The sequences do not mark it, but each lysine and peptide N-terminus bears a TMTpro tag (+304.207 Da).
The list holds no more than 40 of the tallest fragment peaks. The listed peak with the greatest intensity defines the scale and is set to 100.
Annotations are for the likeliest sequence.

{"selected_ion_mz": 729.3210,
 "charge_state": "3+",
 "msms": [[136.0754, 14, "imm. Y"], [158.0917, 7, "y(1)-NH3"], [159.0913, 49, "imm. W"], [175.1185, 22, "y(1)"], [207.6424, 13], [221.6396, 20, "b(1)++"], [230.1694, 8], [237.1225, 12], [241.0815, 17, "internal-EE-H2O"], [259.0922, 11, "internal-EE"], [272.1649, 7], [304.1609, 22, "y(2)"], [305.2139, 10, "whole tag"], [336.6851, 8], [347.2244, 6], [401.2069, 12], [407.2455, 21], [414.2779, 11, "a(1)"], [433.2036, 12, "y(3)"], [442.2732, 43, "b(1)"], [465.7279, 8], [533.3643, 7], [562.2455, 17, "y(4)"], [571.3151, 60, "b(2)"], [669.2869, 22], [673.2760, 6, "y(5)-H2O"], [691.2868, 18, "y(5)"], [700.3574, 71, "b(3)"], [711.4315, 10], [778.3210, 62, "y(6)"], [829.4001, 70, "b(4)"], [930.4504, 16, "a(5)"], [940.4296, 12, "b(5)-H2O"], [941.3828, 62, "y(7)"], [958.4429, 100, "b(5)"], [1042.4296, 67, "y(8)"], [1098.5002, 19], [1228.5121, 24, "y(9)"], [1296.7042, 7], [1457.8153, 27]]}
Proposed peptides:
1) HEEEEWTYSEEEER - 99%
PTMs: only the fixed ones
Molecular formula: C87[13C]7H133N21[15N]2O37
Calculated mass: 2184.9408 Da
Precursor error: +0.2 ppm
Backbone bonds with an ion: 13 of 13
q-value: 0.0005
Protein's organism: Mus musculus
Residues the ladder does not order: none

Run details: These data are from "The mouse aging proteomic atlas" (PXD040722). This sample is of Mus musculus origin. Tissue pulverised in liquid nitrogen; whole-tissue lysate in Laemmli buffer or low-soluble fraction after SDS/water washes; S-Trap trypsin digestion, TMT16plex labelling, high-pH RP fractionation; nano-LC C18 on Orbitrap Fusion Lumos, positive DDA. Experimental condition: strain: C57BL/6J; genotype: wild type; mixed in run: ages 6, 15, 24 and 30 months. Proteins were digested with trypsin. Instrument: Orbitrap Fusion Lumos.